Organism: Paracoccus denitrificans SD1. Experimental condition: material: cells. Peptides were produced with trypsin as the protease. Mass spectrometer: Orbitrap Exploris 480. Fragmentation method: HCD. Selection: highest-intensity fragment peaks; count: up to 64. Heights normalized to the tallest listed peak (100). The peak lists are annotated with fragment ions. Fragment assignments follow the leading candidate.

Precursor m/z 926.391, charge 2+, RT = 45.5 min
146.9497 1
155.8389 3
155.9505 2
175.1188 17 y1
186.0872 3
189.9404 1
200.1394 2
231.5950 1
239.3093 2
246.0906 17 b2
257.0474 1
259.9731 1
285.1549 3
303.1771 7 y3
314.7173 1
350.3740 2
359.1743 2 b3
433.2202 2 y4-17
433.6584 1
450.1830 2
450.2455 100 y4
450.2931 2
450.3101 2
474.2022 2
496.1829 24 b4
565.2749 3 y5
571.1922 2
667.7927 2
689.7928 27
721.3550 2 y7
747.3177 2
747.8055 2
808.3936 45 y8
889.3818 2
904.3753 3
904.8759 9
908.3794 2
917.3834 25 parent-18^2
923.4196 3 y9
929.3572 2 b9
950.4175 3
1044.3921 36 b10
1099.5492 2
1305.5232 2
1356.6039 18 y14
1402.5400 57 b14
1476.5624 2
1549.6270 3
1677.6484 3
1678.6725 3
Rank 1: MNIDASSSTDSGVDFGAR + a sodium ion in place of a proton (+21.982 Da) (site open) 90%
Source protein: Outer membrane porin (Pden_2763, A1B5Q3)
Residues: 98-115
Neutral mass: 1850.767 Da